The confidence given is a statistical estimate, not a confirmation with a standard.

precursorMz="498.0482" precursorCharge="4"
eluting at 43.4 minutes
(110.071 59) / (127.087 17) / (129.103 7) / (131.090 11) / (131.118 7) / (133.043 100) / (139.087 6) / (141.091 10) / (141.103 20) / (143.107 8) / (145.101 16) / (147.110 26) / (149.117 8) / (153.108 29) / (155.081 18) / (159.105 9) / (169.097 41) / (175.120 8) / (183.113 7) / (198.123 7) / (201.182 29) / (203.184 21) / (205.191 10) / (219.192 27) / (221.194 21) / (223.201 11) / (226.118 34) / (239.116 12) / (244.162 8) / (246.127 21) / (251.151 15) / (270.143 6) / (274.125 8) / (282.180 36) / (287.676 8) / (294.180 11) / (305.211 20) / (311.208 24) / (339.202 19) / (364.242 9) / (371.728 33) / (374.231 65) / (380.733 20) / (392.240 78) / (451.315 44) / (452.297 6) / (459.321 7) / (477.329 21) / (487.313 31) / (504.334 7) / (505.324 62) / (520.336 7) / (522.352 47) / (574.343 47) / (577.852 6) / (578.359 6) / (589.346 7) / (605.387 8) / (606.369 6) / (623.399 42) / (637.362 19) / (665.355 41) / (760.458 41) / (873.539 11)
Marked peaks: 451.32 = y(1), 522.35 = y(2), 623.40 = y(3), 760.46 = y(4), 380.73 = y(4)^2, 873.54 = y(5), 606.37 = y(9)^2, 392.24 = b(1), 505.32 = b(2), 665.36 = b(3), 605.39 = y(3)-H2O, 371.73 = y(4)-H2O^2, 487.31 = b(2)-H2O, 477.33 = a(2), 637.36 = a(3), 127.09 = int. GP-CO, 141.10 = int. PA-CO, 155.08 = int. GP, 169.10 = int. PA, 226.12 = int. GPA, 251.15 = int. IH, 282.18 = int. PAL, 339.20 = int. LGPA, 110.07 = imm. H, 133.04 = imm. C(cam), 305.21 = intact tag
Peptide matches:
1. [+304.2054]-SLC[+57.0215]LGPALIHTAK[+304.2054], probability 0.99
Molecular formula: C75[13C]14H153N23[15N]2O23S
Calculated monoisotopic mass: 1988.1702 Da
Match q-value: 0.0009
Protein match: Succinate dehydrogenase cytochrome b560 subunit, mitochondrial (SDHC, A0A8C2NA24)
Position in protein: 105-117
Organism: Capra hircus

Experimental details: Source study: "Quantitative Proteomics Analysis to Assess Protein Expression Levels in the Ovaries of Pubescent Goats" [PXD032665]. Organism(s): Capra hircus. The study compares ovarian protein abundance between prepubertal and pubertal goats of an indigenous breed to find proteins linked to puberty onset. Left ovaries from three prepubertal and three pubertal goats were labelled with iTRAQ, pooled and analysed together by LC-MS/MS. Sample conditions: strain: Anhui white goat; material: ovary; itraq mix: prepubertal and pubertal ovaries. The proteins were cleaved with trypsin. Run on Q Exactive HF.